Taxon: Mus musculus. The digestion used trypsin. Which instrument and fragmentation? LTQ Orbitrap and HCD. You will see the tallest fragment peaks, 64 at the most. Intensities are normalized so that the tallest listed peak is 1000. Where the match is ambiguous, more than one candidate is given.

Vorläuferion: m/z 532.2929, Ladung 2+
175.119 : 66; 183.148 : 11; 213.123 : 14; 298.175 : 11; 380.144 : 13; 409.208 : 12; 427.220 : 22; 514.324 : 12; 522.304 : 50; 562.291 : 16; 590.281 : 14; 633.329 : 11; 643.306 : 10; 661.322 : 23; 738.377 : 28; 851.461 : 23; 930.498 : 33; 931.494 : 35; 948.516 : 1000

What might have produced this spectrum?
[Dimethyl]-SPLSEYALR
Reliability: 0.90

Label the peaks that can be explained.
175.119 y1
213.123 b2
298.175 PLS internal
380.144 SEY internal
427.220 PLSE internal
522.304 y4
590.281 PLSEY internal
633.329 y5-H2O
661.322 PLSEYA internal
738.377 y6
851.461 y7
930.498 y8-H2O
931.494 y8-NH3
948.516 y8